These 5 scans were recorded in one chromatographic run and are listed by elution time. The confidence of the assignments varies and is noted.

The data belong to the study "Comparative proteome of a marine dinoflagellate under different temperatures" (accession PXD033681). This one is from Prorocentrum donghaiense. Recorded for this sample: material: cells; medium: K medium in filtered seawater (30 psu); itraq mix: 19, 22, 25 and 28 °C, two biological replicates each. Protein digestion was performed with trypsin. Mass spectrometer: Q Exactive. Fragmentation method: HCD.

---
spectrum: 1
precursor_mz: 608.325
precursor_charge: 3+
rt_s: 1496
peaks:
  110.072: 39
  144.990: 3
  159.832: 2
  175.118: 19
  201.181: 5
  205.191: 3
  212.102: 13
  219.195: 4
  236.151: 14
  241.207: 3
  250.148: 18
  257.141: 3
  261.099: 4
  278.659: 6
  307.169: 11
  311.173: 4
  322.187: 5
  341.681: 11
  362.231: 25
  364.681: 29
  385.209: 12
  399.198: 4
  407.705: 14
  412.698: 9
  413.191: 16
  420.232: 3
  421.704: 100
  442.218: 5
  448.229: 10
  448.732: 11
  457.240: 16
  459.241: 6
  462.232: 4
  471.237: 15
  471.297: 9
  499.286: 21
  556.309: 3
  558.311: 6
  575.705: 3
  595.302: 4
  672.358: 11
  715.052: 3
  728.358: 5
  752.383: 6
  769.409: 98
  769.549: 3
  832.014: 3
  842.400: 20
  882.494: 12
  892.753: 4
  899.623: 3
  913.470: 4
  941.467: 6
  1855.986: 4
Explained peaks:
175.118 y_1
322.187 y_2
459.241 y_3
558.311 y_4
672.358 y_5
769.409 y_6
385.209 y_6++
882.494 y_7
362.231 b_1
499.286 b_2
250.148 b_2++
556.309 b_3
278.659 b_3++
307.169 b_4++
728.358 b_5
364.681 b_5++
842.400 b_6
421.704 b_6++
941.467 b_7
471.237 b_7++
442.218 y_3-NH3
752.383 y_6-NH3
412.698 b_6-H2O++
413.191 b_6-NH3++
462.232 b_7-H2O++
471.297 a_2
913.470 a_7
212.102 PN internal
448.229 PNVH internal
110.072 imm(H)
Proposed sequence: [iTRAQ8plex]-GHGGN[Deamidated]NVIPNVHFR
Probability correct: 98%
Molecular formula: C73[13C]7H123N26[15N]O22 | Calculated mass: 1821.9541 Da

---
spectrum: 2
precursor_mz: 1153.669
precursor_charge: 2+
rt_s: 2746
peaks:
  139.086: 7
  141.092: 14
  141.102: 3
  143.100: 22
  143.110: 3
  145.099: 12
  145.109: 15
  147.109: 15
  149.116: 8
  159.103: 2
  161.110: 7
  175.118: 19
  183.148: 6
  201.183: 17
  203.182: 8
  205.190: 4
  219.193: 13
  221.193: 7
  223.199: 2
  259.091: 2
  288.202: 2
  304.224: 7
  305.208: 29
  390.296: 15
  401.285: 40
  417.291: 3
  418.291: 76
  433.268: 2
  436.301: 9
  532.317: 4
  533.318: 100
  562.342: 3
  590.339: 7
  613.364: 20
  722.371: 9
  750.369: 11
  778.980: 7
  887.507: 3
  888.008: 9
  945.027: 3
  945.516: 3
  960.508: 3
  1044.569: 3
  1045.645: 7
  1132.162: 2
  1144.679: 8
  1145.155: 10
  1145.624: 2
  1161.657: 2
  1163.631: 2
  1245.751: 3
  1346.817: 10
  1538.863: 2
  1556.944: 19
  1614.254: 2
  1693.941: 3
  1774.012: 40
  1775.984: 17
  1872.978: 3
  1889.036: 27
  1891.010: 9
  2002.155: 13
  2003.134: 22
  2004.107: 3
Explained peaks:
175.118 y_1
288.202 y_2
401.285 y_3
613.364 y_5
1045.645 y_6
1346.817 y_9
1556.944 y_11
778.980 y_11++
1774.012 y_13
887.507 y_13++
1889.036 y_14
945.027 y_14++
418.291 b_1
533.318 b_2
590.339 b_3
750.369 b_4
960.508 b_6
390.296 a_1
562.342 a_3
722.371 a_4
1145.155 precursor-NH3++
Proposed sequence: [iTRAQ8plex]-IN[Deamidated]GC[Carbamidomethyl]PITTVK[iTRAQ8plex]PDILR
Probability correct: 99%
Molecular formula: C88[13C]14H176N26[15N]2O29S | Calculated mass: 2305.3289 Da

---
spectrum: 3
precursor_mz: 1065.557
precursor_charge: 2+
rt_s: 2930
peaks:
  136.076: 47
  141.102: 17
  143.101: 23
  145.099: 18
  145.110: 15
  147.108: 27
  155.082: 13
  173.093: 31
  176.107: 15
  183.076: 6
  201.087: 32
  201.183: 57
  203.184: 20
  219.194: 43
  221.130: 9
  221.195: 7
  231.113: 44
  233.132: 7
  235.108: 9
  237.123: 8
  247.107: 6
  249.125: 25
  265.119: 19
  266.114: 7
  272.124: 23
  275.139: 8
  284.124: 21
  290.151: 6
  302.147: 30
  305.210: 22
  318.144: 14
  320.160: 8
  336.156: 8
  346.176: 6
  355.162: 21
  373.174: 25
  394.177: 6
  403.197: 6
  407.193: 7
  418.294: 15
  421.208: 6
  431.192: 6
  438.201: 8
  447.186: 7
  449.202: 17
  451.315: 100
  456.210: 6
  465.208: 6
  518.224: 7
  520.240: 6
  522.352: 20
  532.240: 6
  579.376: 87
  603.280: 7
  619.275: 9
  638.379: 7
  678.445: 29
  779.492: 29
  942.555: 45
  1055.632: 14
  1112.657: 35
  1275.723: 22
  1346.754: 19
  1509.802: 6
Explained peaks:
451.315 y_1
522.352 y_2
579.376 y_3
678.445 y_4
779.492 y_5
942.555 y_6
1055.632 y_7
1112.657 y_8
1275.723 y_9
1346.754 y_10
249.125 b_2
320.160 b_3
449.202 b_4
520.240 b_5
231.113 b_2-H2O
302.147 b_3-H2O
431.192 b_4-H2O
603.280 b_6-H2O
221.130 a_2
421.208 a_4
155.082 TA-H2O internal
173.093 TA internal
183.076 AE-H2O internal
201.087 AE internal
235.108 YA internal
237.123 TY-CO internal
247.107 TY-H2O internal
265.119 TY internal
272.124 AEA internal
318.144 ATY-H2O internal
336.156 ATY internal
373.174 TAEA internal
407.193 ATYA internal
136.076 imm(Y)
305.210 cleaved tag
Proposed sequence: FTAEATYAYGIYTVGAK[iTRAQ8plex]
Probability correct: 99%
Molecular formula: C93[13C]7H148N21[15N]O29 | Calculated mass: 2129.0988 Da

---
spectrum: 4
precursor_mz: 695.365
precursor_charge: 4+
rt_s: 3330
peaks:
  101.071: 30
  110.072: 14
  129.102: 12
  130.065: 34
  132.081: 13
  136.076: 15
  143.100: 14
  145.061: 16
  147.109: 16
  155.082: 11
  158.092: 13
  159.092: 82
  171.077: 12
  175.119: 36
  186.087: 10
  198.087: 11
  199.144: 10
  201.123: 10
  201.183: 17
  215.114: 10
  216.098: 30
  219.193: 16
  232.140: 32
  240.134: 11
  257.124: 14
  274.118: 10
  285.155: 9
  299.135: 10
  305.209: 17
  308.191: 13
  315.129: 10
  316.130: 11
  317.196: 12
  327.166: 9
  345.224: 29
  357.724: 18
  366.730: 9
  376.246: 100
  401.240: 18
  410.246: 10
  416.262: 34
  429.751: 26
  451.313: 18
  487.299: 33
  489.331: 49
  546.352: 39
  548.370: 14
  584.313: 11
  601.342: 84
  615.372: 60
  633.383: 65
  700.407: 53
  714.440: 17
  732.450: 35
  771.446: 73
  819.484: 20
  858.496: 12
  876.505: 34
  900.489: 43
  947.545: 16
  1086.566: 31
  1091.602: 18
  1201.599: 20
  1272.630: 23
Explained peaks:
175.119 y_1
232.140 y_2
345.224 y_3
416.262 y_4
487.299 y_5
601.342 y_6
700.407 y_7
771.446 y_8
900.489 y_9
1086.566 y_10
1201.599 y_11
1272.630 y_12
376.246 b_1
489.331 b_2
546.352 b_3
633.383 b_4
158.092 y_1-NH3
215.114 y_2-NH3
584.313 y_6-NH3
615.372 b_4-H2O
145.061 GS internal
186.087 AN internal
198.087 SQ-H2O internal
201.123 VT internal
216.098 SQ internal
257.124 NAA internal
285.155 AVN internal
315.129 QAD internal
316.130 WE internal
101.071 imm(Q)
159.092 imm(W)
Proposed sequence: [iTRAQ8plex]-AIGSASGANGVTSQADWEAVNAALGR selected as M+1
Probability correct: 65%
Lower-ranked matches: [iTRAQ8plex]-AIGSASGAN[Deamidated]GVTSQADWEAVNAALGR (25%)

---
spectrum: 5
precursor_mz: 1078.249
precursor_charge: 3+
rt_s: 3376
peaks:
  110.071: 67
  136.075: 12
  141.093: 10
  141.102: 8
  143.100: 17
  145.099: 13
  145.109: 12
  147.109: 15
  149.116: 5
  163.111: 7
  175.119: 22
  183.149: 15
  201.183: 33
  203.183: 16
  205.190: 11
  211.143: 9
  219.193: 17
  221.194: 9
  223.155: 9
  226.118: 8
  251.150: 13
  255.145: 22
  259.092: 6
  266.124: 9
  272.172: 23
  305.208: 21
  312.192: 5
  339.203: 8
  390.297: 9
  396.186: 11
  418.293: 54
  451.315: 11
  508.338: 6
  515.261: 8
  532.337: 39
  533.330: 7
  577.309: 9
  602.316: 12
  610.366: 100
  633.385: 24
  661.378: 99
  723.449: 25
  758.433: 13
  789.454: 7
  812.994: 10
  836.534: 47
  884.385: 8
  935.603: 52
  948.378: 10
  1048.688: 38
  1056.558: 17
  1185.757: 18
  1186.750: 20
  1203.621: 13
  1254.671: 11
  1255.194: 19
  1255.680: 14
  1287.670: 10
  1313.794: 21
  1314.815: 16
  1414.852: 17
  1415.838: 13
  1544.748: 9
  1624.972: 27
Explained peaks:
175.119 y_1
272.172 y_2
610.366 y_6
723.449 y_7
836.534 y_8
935.603 y_9
1048.688 y_10
1185.757 y_11
1313.794 y_13
1414.852 y_14
1624.972 y_16
812.994 y_16++
255.145 y_2-NH3
226.118 PAG internal
266.124 GAH internal
312.192 PLT internal
339.203 IPAG internal
577.309 PLTGAH internal
110.071 imm(H)
1186.750 y_11 13C
Proposed sequence: [iTRAQ8plex]-VN[Deamidated]EPPVNFM[Oxidation]EEPLTGAHLVLIPAGLPR selected as M+1
Probability correct: 45%
Lower-ranked matches: [iTRAQ8plex]-VNEPPVN[Deamidated]FM[Oxidation]EEPLTGAHLVLIPAGLPR selected as M+1 (35%)